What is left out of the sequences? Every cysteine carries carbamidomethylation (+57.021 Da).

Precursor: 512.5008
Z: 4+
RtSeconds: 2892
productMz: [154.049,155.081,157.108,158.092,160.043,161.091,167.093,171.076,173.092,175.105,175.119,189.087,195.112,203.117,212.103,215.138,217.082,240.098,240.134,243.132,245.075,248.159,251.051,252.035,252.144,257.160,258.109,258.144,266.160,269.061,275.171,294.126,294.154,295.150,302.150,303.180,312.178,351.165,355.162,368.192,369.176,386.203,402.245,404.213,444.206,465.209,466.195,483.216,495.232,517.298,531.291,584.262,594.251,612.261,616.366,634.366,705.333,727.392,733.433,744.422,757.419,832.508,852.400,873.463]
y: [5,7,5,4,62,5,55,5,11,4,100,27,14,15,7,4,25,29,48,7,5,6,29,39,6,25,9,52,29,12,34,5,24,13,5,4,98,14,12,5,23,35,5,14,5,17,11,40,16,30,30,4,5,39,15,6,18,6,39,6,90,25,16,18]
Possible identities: {"EQKDEASEEKEQVLEQK": "almost certain"}
Mods: none | Theoretical neutral mass: 2045.9753 Da | Precursor mass error: -0.6 ppm | Intensity explained: 28% | Bonds covered: 8 of 16 | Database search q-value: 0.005 | Taxon: Mus musculus | Measured neutral mass: 2045.974 Da | Residues the ladder does not order: E1-Q2, D4-K10, Q16-K17
Peak labels:
- y2 +QK, 275.171
- y3 +E, 404.213
- y4 +L, 517.298
- y5 +V, 616.366
- y6 +Q, 744.422
- y7 +E, 873.463
- b2 +EQ, 258.109
- b3 +K, 386.203
- y2-H2O, 257.160
- y2-NH3, 258.144
- y6-NH3, 727.392
- b2-H2O, 240.098
- b3-H2O, 368.192
- b3-NH3, 369.176
- b4-H2O, 483.216
- b5-H2O, 612.261
- internal KDEA, 444.206

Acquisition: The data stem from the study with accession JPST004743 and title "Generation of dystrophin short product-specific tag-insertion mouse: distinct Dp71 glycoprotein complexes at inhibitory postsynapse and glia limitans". Organism(s): Mus musculus. The study built a mouse with a hemagglutinin (HA) tag inserted specifically into the short dystrophin product Dp71, to follow native Dp71 expression in the brain. Anti-HA pull-downs were used to find Dp71 binding partners in synaptic and glial complexes. The one run deposited comes from the tag-insertion (transgenic) mouse. Protease for the digest: trypsin. Instrument: Q Exactive (fragmentation by HCD).